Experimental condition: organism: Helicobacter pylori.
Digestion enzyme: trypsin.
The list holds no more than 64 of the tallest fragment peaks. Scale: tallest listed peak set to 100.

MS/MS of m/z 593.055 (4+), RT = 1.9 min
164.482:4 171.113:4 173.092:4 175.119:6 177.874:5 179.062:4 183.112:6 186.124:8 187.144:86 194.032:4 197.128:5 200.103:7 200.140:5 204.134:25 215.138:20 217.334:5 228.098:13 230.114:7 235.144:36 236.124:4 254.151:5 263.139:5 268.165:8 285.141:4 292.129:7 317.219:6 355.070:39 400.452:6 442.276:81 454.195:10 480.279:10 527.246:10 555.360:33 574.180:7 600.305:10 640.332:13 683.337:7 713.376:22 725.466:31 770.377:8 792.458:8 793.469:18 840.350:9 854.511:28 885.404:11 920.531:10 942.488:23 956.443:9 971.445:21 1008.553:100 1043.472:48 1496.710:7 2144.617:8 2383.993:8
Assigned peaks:
  204.134 y2 +GK
  317.219 y3 +I
  683.337 y6 +DHN
  770.377 y7 +S
  885.404 y8 +N[Deamidated]
  956.443 y9 +A
  1043.472 y10 +S
  600.305 b6
  713.376 b7 +I
  942.488 b9 +TQ
  186.124 a3
Top hit: VGGKEEITQVATISAN[Deamidated]SDHNIGK
Conf.: fairly high
Next best: -
Theoretical neutral mass: 2368.1870 Da | From protein: Chaperonin GroEL (groEL, P42383) | Organism: Helicobacter pylori | Measured neutral mass: 2368.191 Da | Residues the ladder does not order: V1-E6, T8-Q9, V10-I13, D18-N20, G22-K23